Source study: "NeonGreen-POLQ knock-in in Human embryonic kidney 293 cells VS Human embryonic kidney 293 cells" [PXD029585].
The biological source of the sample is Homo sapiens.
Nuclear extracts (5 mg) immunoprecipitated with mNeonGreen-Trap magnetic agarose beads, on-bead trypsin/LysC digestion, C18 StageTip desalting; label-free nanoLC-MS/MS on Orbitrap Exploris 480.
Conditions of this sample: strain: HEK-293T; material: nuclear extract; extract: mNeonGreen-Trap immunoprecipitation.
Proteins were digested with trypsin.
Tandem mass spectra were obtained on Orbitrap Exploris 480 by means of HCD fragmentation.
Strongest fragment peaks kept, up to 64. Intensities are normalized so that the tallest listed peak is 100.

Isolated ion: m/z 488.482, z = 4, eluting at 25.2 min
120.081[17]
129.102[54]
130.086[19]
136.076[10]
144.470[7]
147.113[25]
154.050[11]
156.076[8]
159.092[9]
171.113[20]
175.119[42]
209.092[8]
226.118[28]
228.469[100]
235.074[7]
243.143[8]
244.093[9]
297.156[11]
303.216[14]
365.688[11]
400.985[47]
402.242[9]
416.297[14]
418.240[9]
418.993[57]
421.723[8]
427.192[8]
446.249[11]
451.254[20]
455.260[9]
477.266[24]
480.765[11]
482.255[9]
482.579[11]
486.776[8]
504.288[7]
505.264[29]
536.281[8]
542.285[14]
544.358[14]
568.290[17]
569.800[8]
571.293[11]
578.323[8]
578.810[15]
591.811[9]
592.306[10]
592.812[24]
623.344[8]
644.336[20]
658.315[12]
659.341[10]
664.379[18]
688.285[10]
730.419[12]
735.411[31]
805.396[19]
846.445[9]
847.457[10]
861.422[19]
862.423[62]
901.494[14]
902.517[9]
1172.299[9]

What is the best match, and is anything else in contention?
- NKSNEDQSM[Oxidation]GNWQIKR, very high, 99%

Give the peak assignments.
159.092 imm. W, 175.119 y1, 226.118 b2-NH3, 243.143 b2, 303.216 y2, 416.297 y3, 427.192 b4-NH3, 451.254 y7 2+, 544.358 y4, 568.290 y9 2+, 688.285 b6, 901.494 y7

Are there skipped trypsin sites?
Yes; the enzyme missed 2, after K2 and K15.